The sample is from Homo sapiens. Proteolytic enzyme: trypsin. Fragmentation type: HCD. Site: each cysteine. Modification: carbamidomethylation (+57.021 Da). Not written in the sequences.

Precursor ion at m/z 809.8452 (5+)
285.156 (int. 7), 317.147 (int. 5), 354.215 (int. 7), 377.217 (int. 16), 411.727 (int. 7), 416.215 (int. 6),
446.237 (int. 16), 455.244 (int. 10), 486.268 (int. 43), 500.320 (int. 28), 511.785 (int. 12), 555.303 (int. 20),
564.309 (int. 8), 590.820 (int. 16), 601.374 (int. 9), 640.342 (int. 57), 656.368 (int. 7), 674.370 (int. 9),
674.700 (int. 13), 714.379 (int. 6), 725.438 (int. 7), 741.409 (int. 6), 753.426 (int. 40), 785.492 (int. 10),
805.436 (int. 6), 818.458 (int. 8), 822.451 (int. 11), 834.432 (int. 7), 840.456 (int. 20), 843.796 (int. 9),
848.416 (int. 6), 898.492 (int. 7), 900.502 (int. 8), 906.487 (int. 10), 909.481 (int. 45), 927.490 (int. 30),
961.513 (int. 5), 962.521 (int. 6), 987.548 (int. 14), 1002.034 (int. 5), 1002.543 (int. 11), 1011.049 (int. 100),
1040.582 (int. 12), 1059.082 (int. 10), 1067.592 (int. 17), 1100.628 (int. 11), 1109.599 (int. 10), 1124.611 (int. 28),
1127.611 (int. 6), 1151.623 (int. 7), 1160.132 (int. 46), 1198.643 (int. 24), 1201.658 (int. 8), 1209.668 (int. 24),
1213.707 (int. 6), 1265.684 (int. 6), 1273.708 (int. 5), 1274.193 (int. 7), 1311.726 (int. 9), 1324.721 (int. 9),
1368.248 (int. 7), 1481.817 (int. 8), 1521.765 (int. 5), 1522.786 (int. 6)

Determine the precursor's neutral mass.
In daltons, 4044.190, from (m/z − 1.00728) × 5.

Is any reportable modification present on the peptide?
No, nothing to report.

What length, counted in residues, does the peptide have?
It contains 38 residues.

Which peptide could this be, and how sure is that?
RLTDPGLSSLSALSTQVANLPNTVQHMLLSDALTPQKK
Match confidence: near certain, 99%
Not ruled out: none found

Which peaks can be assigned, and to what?
internal-VAN	285.156
internal-STQ	317.147
b(3)-NH3	354.215
b(7)++	377.217
b(8)-H2O++	411.727
internal-STQV	416.215
b(9)-H2O++	455.244
b(4)	486.268
y(4)	500.320
b(10)-H2O++	511.785
b(11)-H2O++	555.303
b(11)++	564.309
b(12)-H2O++	590.820
y(5)	601.374
b(6)	640.342
b(13)++	656.368
y(18)+++	674.370
y(18)+++ isotope	674.700
y(13)++	741.409
b(7)	753.426
y(7)	785.492
y(14)++	805.436
b(8)-H2O	822.451
b(8)	840.456
b(9)-H2O	909.481
b(9)	927.490
y(17)++	962.521
y(9)	987.548
y(18)-H2O++	1002.034
y(28)+++	1002.543
y(18)++	1011.049
b(10)	1040.582
y(19)-NH3++	1059.082
y(19)++	1067.592
y(10)	1100.628
b(11)-H2O	1109.599
y(20)++	1124.611
b(11)	1127.611
y(21)-NH3++	1151.623
y(21)++	1160.132
b(12)	1198.643
y(22)++	1209.668
y(11)	1213.707
b(13)	1311.726
y(13)	1481.817